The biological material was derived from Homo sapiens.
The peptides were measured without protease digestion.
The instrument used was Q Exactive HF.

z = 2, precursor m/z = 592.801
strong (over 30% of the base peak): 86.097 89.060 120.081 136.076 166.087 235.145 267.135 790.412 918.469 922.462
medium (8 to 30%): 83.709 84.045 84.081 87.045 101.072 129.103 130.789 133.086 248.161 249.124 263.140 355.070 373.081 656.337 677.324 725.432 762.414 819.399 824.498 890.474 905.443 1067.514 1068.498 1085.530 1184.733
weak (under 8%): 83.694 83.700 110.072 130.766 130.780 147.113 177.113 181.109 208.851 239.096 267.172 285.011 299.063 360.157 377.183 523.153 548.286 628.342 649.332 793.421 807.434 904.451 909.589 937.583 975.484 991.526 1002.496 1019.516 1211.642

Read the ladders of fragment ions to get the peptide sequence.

Given a precursor m/z of 592.801 and a charge of 2+, the neutral mass equals 1183.587 Da.

y series, C-terminal end first, starting from the mass of water plus a proton (19.018):
y1 166.087: +147.069 = F
y2 267.135: +101.048 = T
y? 793.421: +526.286 = residues not identified by this step
y? 922.462: +129.041 = E
y? 1085.530: +163.068 = Y
Delta (MH+ - last y): 99.06 = V

b ions read from the N-terminal end; the starting point is a proton (1.007):
b2 263.140: +262.133 = a gap that may be V + Y (this step gives no order)
b4 548.286: +285.146 = a gap that may be E + R, or V + W (this step gives no order)
b5 677.324: +129.038 = E
b6 790.412: +113.088 = L/I
b7 918.469: +128.057 = Q
b8 1019.516: +101.047 = T
Between the last b ion and the whole peptide (MH+ - H2O): 147.07 = F

b 548.286 plus y 793.421 differs from the neutral mass plus two protons by 156.10 = R

VYERELQTF matches; calculated mass 1183.587 Da. Caveat: nothing in these steps tells L from I.

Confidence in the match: almost certain
Fragment annotation:
imm E-H2O: 84.05
imm L/I: 86.10
imm Q: 101.07
imm F: 120.08
imm Y: 136.08
y1+: 166.09
a2+: 235.15
y2-H2O+: 249.12
b2+: 263.14
y2+: 267.14
y3-H2O+: 377.18
b4+: 548.29
a5+: 649.33
b5+: 677.32
a6+: 762.41
b6+: 790.41
y6+: 793.42
a7+: 890.47
y7-H2O+: 904.45
y7-NH3+: 905.44
b7+: 918.47
y7+: 922.46
a8+: 991.53
b8-NH3+: 1002.50
b8+: 1019.52
y8-H2O+: 1067.51
y8-NH3+: 1068.50
y8+: 1085.53